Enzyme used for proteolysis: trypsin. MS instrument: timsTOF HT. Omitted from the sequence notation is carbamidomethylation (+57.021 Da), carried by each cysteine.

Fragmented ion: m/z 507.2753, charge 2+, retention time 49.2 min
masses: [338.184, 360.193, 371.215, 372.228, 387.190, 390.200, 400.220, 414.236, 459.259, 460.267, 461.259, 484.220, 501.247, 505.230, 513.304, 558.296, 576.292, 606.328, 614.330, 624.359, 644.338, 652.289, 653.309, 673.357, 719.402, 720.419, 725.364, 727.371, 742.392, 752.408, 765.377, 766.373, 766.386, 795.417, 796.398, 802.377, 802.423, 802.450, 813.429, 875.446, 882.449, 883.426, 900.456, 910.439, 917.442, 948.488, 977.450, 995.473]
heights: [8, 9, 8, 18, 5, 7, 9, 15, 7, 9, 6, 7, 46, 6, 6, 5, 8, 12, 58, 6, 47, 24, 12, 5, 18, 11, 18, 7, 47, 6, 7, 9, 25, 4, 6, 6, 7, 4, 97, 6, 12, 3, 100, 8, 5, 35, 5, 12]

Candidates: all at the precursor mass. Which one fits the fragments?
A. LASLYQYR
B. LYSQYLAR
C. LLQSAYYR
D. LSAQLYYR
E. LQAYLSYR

The answer is D. Ion matches (b and y): 3 for A, 1 for B, 4 for C, 8 for D and 2 for E.

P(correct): 0.99
Assignments: y7 (900.456) | y6 (813.429) | y4 (614.330) | y5 (742.392) | y3 (501.247) | y5-NH3 (725.364) | a4 (372.228) | y7-H2O (882.449) | b4 (400.220) | y2 (338.184) | y3-NH3 (484.220) | y6-NH3 (796.398) | b5 (513.304) | y7-NH3 (883.426)